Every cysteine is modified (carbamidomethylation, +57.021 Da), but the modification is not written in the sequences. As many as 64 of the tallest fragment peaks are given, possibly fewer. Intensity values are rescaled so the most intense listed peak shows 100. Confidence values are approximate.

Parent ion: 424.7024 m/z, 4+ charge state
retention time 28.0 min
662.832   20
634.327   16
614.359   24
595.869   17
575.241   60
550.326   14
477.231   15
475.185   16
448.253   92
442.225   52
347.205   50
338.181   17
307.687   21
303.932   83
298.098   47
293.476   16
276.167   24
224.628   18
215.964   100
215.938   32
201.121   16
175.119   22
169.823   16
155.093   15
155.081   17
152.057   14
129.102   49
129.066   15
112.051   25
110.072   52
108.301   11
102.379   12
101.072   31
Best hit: VTHVGHCGEDGVTATR (probable, 90%)
Protein match: Zinc finger protein with KRAB and SCAN domains 3 (Zkscan3, Q91VW9); Residues whose order the peaks leave open: V1-T2, V4-G11
Fragment matches:
448.25	y4
575.24	b11^2+
110.07	immonium H
347.21	y3
276.17	y2
175.12	y1
224.63	y4^2+
338.18	b3
201.12	b2

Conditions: Sample organism: Mus musculus. The sample: genotype: wild type; health: healthy. Proteins were subjected to digestion with trypsin. Measured on Q Exactive HF-X (HCD).